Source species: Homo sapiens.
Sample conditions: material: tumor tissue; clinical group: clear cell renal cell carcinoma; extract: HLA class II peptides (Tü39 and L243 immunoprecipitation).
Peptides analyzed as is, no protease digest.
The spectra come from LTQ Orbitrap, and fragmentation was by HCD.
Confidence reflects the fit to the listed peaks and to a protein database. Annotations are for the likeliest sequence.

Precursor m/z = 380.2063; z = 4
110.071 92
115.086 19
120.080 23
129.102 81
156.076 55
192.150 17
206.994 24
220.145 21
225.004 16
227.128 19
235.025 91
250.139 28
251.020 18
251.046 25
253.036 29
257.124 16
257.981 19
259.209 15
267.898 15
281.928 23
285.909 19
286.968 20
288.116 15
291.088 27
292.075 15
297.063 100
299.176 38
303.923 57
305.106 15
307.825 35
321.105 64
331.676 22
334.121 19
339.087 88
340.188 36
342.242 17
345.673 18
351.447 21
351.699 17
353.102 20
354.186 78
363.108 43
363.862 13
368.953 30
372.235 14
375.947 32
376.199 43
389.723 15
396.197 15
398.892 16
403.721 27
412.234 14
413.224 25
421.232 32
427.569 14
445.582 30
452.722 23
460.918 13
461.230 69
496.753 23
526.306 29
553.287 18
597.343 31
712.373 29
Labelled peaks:
156.076  y1
257.124  y2
413.224  y3
526.306  y4
597.343  y5
299.176  y5 2+
712.373  y6
351.447  y12 4+
250.139  b4 2+
354.186  b6 2+
403.721  b7 2+
461.230  b8 2+
307.825  b8 3+
496.753  b9 2+
421.232  b11 3+
396.197  y3-NH3
345.673  b6-NH3 2+
452.722  b8-NH3 2+
375.947  p-NH3 4+
110.071  immonium H
351.699  y12 4+ iso1
376.199  p-NH3 4+ iso1
Putative peptide: DRARAHVDALRTH [confident, 99%]
Modified residues: none | Molecular formula: C62H104N26O19 | Theoretical neutral mass: 1516.7971 Da | Precursor neutral mass: 1516.796 Da | Stretches of unproven order: R2-R4, A5-H6